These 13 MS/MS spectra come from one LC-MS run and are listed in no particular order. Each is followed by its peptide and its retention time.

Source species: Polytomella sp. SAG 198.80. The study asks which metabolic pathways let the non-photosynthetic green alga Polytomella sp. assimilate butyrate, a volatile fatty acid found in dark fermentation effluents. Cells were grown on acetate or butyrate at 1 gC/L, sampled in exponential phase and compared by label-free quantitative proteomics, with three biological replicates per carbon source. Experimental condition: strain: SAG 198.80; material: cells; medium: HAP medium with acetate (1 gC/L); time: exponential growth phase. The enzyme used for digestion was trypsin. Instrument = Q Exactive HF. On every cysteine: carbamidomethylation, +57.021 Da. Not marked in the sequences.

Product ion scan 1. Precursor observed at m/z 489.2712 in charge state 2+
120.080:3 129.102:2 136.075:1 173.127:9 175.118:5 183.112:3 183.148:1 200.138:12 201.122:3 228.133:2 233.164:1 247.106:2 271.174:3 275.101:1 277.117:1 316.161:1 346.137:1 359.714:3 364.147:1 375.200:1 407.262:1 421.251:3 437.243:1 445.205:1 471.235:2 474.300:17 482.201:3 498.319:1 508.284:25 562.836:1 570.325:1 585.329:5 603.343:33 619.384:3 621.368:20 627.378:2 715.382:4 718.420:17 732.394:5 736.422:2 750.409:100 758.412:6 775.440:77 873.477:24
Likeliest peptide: NLFESVLR (prob. 0.99)
Annotated peaks: 750.409 = y6; 603.343 = y5; 474.300 = y4; 200.138 = a2; 175.118 = y1; 585.329 = y5-H2O; 732.394 = y6-H2O; 120.080 = Imm-F; 271.174 = y2-NH3; 228.133 = b2; 364.147 = internal FES; 375.200 = b3; 277.117 = internal FE; 346.137 = internal FES-H2O
Likely co-fragmented peptide: SLGPLSFVR [z=2] - 201.122 = b2; 421.251 = y3; 508.284 = y4; 621.368 = y5; 718.420 = y6; 775.440 = y7
RT (min): 38.6

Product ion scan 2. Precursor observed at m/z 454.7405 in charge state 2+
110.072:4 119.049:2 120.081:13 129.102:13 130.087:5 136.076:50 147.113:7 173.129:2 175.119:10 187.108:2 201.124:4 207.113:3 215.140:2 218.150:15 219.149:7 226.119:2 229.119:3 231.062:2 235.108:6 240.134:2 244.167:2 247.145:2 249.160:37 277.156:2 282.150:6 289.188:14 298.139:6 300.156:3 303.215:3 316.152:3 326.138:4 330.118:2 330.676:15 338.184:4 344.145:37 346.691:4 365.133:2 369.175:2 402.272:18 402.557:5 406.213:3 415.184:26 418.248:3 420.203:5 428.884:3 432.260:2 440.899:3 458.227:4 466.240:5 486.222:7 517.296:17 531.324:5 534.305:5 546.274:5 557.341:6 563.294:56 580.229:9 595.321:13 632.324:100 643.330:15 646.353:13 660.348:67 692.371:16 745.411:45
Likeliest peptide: YIDDLAAK (prob. 0.99)
Annotated peaks: 632.324 = y6; 136.076 = Imm-Y; 745.411 = y7; 249.160 = a2; 344.145 = internal IDD; 415.184 = internal DDLA; 402.272 = y4; 517.296 = y5; 218.150 = y2; 289.188 = y3; 129.102 = y1-H2O; 147.113 = y1; 130.087 = y1-NH3; 201.124 = y2-NH3; 229.119 = internal ID; 300.156 = internal DLA; 231.062 = internal DD; 277.156 = b2
RT (min): 14.6

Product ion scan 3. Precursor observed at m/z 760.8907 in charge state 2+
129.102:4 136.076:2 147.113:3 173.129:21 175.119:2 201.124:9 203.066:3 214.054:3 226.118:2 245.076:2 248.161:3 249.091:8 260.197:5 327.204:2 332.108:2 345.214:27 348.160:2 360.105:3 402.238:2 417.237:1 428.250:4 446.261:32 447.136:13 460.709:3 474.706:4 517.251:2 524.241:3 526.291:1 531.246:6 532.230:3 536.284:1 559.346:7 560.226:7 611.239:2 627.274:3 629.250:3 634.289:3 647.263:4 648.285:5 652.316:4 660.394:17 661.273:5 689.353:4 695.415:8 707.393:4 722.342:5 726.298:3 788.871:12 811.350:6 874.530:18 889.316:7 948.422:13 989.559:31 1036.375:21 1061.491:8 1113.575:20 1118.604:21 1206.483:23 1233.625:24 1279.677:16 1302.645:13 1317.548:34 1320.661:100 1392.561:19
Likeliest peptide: SLSDEDITTITPTK (prob. 0.99)
Annotated peaks: 1320.661 = y12; 446.261 = y4; 989.559 = y9; 345.214 = y3; 1233.625 = y11; 173.129 = a2; 1118.604 = y10; 874.530 = y8; 660.394 = y6; 1302.645 = y12-H2O; 447.136 = internal SDED; 201.124 = b2; 559.346 = y5; 428.250 = y4-H2O; 652.316 = y12-NH3++; 129.102 = y1-H2O; 647.263 = b6; 360.105 = internal DED; 532.230 = b5; 203.066 = internal SD; 147.113 = y1; 248.161 = y2; 629.250 = b6-H2O; 332.108 = internal SDE; 327.204 = y3-H2O; 245.076 = internal DE; 417.237 = internal TTIT
RT (min): 22.7

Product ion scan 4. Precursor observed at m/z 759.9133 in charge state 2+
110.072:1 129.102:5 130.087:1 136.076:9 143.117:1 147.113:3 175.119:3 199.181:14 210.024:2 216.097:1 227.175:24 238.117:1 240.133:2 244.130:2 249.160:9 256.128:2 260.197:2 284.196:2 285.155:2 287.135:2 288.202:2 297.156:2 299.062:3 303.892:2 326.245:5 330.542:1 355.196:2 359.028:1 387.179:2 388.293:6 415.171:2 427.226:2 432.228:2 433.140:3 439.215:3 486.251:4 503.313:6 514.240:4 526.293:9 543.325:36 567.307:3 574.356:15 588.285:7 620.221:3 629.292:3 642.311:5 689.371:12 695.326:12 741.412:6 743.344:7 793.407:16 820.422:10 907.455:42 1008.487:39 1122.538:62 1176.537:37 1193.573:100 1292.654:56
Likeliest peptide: ILVANTSMDADKIK (prob. 0.99)
Annotated peaks: 1193.573 = y11; 1122.538 = y10; 1292.654 = y12; 907.455 = y8; 1008.487 = y9; 1176.537 = y11-NH3; 227.175 = b2; 574.356 = y5; 199.181 = a2; 689.371 = y6; 820.422 = y7; 588.285 = y11-H2O++; 503.313 = y4; 388.293 = y3; 326.245 = b3; 129.102 = y1-H2O; 433.140 = internal MDAD; 147.113 = y1; 285.155 = internal VAN; 287.135 = internal ANT; 260.197 = y2; 284.196 = internal LVA; 244.130 = internal DK; 216.097 = internal NT; 130.087 = y1-NH3
RT (min): 17.6

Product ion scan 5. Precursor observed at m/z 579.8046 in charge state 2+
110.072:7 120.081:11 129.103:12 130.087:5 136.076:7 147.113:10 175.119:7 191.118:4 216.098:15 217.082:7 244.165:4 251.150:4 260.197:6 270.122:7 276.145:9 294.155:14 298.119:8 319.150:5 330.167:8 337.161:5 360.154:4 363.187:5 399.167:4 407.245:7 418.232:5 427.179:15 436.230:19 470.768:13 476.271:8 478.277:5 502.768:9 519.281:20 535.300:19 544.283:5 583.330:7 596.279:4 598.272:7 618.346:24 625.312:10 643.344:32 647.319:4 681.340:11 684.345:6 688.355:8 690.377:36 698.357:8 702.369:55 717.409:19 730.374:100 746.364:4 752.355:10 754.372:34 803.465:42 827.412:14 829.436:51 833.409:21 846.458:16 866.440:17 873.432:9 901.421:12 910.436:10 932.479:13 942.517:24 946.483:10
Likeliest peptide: TDLVSPEELR (prob. 0.99)
Annotated peaks: 730.374 = y6; 829.436 = y7; 643.344 = y5; 942.517 = y8; 330.167 = b3; 217.082 = b2; 175.119 = y1
RT (min): 22.7

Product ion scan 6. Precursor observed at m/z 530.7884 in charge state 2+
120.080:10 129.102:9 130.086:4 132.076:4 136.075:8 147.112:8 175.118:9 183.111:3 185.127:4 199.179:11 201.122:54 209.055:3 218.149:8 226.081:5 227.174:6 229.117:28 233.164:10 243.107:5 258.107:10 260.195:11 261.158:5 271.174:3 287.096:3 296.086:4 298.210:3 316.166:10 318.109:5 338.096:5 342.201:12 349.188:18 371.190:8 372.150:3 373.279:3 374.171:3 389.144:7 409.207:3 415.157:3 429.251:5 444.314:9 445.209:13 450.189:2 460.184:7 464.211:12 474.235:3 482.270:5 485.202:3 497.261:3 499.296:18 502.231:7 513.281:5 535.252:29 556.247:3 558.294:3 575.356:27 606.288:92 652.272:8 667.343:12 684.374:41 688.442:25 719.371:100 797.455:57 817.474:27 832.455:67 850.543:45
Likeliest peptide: DILLAADMAK (prob. 0.99)
Annotated peaks: 719.371 = y7; 606.288 = y6; 832.455 = y8; 201.122 = a2; 535.252 = y5; 229.117 = b2; 349.188 = y3; 464.211 = y4; 342.201 = b3; 199.179 = internal IL-CO; 258.107 = internal AAD; 129.102 = y1-H2O; 218.149 = y2; 147.112 = y1; 371.190 = internal LAAD; 389.144 = internal AADM; 227.174 = internal IL; 318.109 = internal ADM; 185.127 = internal LA; 130.086 = y1-NH3; 298.210 = internal LLA
RT (min): 32.0

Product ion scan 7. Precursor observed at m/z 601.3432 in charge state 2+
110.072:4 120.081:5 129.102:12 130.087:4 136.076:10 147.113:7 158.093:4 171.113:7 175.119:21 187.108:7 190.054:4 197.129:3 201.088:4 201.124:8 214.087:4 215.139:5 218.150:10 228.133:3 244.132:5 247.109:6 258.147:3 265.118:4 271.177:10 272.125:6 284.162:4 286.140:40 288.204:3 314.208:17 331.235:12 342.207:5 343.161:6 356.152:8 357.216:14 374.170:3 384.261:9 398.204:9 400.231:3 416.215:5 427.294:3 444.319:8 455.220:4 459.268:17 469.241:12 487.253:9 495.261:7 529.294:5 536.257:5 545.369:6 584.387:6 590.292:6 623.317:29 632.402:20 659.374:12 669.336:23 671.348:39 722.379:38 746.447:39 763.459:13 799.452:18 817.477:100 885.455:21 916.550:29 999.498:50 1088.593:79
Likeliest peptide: IGDVANSTLIAK (prob. 0.99)
Annotated peaks: 817.477 = y8; 1088.593 = y11; 286.140 = b3; 746.447 = y7; 916.550 = y9; 632.402 = y6; 314.208 = y3-NH3; 129.102 = y1-H2O; 331.235 = y3; 218.150 = y2; 444.319 = y4; 201.124 = y2-NH3; 147.113 = y1; 171.113 = b2; 272.125 = internal GDV; 545.369 = y5; 343.161 = internal GDVA; 416.215 = internal NSTL; 215.139 = internal TL; 130.087 = y1-NH3; 258.147 = a3; 427.294 = y4-NH3; 374.170 = internal ANST; 197.129 = internal TL-H2O
RT (min): 18.9

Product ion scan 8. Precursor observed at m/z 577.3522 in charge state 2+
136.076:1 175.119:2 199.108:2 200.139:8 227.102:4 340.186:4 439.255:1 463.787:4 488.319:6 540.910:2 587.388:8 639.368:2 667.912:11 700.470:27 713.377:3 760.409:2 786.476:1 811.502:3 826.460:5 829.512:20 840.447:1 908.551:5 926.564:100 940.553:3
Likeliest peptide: NIPELVSLLR (prob. 0.99)
Annotated peaks: 926.564 = y8; 700.470 = y6; 829.512 = y7; 587.388 = y5; 200.139 = a2; 488.319 = y4; 908.551 = y8-H2O; 463.787 = y8++; 340.186 = internal IPE; 227.102 = internal PE; 811.502 = y7-H2O; 639.368 = internal PELVSL; 199.108 = internal PE-CO; 175.119 = y1; 439.255 = internal PELV
RT (min): 51.5

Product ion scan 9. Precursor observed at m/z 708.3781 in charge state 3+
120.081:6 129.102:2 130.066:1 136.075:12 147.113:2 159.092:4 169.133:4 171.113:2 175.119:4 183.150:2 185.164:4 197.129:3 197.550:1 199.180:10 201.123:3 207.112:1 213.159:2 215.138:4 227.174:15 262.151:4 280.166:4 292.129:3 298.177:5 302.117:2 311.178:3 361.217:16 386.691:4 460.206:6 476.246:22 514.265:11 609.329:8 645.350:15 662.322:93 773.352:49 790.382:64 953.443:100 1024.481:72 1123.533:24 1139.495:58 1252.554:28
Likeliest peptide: LLLPVTSFLDAYQWDVSR (prob. 0.99)
Annotated peaks: 953.443 = y7; 662.322 = y5; 1024.481 = y8; 790.382 = y6; 1139.495 = y9; 773.352 = y6-NH3; 476.246 = y4; 361.217 = y3; 227.174 = b2; 136.075 = Imm-Y; 199.180 = a2; 120.081 = Imm-F; 298.177 = internal PVT; 262.151 = y2; 386.691 = y6-H2O++; 175.119 = y1; 169.133 = internal PV-CO; 280.166 = internal PVT-H2O; 159.092 = Imm-W; 197.129 = internal PV; 292.129 = internal YQ; 201.123 = internal VT
RT (min): 65.5

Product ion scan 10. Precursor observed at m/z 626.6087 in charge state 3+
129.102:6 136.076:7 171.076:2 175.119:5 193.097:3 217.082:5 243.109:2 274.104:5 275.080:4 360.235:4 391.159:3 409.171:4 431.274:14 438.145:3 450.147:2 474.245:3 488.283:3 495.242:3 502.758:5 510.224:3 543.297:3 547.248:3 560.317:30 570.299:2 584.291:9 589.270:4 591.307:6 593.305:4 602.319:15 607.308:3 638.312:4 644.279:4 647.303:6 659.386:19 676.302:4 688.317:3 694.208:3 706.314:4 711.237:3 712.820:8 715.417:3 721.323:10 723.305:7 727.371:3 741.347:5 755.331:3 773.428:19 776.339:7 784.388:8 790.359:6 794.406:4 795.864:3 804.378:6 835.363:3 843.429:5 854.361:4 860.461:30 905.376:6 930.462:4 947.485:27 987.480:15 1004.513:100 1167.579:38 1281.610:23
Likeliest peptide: TDGYCNYGSSNVEAGKR (prob. 0.99)
Annotated peaks: 1004.513 = y10; 1167.579 = y11; 860.461 = y8; 560.317 = y5; 947.485 = y9; 1281.610 = y12; 659.386 = y6; 773.428 = y7; 987.480 = y10-NH3; 431.274 = y4; 721.323 = y13++; 584.291 = y11++; 712.820 = y13-NH3++; 136.076 = Imm-Y; 217.082 = b2; 175.119 = y1; 843.429 = y8-NH3; 274.104 = b3; 502.758 = y10++; 275.080 = internal CN; 360.235 = y3; 930.462 = y9-NH3; 694.208 = b6-NH3; 543.297 = y5-NH3; 711.237 = b6; 474.245 = y9++; 438.145 = internal YCN
RT (min): 11.2

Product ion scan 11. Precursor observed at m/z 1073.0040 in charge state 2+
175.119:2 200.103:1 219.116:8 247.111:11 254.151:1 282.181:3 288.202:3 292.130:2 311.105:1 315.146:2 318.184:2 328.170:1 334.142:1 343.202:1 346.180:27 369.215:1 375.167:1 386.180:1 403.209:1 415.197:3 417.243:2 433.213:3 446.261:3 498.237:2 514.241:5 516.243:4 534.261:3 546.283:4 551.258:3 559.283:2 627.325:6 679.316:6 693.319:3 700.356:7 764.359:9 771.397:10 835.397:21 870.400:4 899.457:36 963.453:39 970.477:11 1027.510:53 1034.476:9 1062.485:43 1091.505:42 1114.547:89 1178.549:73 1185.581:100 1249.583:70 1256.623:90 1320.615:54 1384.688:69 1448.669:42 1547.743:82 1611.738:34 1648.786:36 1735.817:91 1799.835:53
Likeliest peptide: M[Oxidation]VVSTYQAASGAGAAAM[Oxidation]EELR (prob. 0.99)
Annotated peaks: 1185.581 = y13-CH4SO; 1735.817 = y18-CH4SO; 1256.623 = y14-CH4SO; 1114.547 = y12-CH4SO; 1547.743 = y16-CH4SO; 1178.549 = y12; 1249.583 = y13; 1384.688 = y15-CH4SO; 1320.615 = y14; 1027.510 = y11-CH4SO; 1799.835 = y18; 1448.669 = y15; 1091.505 = y11; 963.453 = y9; 899.457 = y9-CH4SO; 1648.786 = y17-CH4SO; 1611.738 = y16; 346.180 = b3; 835.397 = y7; 247.111 = b2; 771.397 = y7-CH4SO; 764.359 = y6; 1034.476 = y10; 219.116 = a2; 700.356 = y6-CH4SO; 679.316 = b6-H2O; 516.243 = b5-H2O; 546.283 = y4; 693.319 = y5; 282.181 = b3-CH4SO; 534.261 = b5; 288.202 = y2; 433.213 = b4; 415.197 = b4-H2O; 175.119 = y1; 292.130 = internal YQ; 318.184 = a3; 417.243 = y3; 328.170 = b3-H2O; 369.215 = b4-CH4SO; 200.103 = internal QA
RT (min): 25.1

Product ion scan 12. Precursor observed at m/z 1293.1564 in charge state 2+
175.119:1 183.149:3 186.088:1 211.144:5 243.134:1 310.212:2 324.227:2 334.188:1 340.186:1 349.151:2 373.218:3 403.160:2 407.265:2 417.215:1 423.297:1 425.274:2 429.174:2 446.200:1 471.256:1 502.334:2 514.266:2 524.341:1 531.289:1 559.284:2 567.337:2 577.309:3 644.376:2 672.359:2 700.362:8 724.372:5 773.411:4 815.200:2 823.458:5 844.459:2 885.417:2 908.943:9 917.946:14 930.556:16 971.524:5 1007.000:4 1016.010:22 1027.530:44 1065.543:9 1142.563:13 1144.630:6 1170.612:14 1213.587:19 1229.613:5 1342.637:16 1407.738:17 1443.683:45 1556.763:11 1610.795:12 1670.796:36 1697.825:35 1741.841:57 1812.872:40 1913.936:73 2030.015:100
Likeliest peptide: ANYPIITAANLTEADGFVFGFPTR (prob. 0.99)
Annotated peaks: 1913.936 = y18; 1741.841 = y16; 1443.683 = y13; 1027.530 = y9; 1812.872 = y17; 1670.796 = y15; 1213.587 = y11; 1342.637 = y12; 1142.563 = y10; 1556.763 = y14; 724.372 = y6; 211.144 = internal PI; 823.458 = y7; 773.411 = b7; 577.309 = y5; 373.218 = y3; 183.149 = internal PI-CO; 844.459 = b8; 425.274 = internal PIIT; 429.174 = b4-NH3; 644.376 = a6; 349.151 = b3; 672.359 = b6; 324.227 = internal PII; 559.284 = b5; 186.088 = b2; 531.289 = a5; 446.200 = b4; 175.119 = y1
RT (min): 63.1

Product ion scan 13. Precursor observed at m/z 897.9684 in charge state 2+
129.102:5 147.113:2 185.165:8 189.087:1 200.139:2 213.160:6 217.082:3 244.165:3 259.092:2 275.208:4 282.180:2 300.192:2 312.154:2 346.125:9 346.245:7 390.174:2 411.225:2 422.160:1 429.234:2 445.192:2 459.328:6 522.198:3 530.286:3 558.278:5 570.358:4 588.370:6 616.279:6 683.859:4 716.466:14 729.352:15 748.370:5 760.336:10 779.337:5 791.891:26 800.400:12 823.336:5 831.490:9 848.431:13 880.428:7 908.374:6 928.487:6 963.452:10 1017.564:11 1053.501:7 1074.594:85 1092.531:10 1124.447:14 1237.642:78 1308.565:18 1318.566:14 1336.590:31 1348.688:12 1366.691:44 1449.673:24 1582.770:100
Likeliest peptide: VLSEEYGWDKEIAKK (prob. 0.99)
Annotated peaks: 1582.770 = y13; 1074.594 = y9; 1237.642 = y10; 1366.691 = y11; 1336.590 = b11; 791.891 = y13++; 1449.673 = b12; 716.466 = y6; 848.431 = y14++; 1348.688 = y11-H2O; 1017.564 = y8; 831.490 = y7; 346.125 = internal SEE; 185.165 = a2; 346.245 = y3; 459.328 = y4; 588.370 = y5; 213.160 = b2; 558.278 = b5; 129.102 = y1-H2O; 748.370 = y12++; 683.859 = y11++; 275.208 = y2; 570.358 = y5-H2O; 217.082 = internal SE; 522.198 = internal YGWD; 429.234 = b4; 147.113 = y1; 411.225 = b4-H2O; 200.139 = internal AK; 300.192 = b3; 259.092 = internal EE; 282.180 = b3-H2O; 189.087 = internal SE-CO
RT (min): 18.5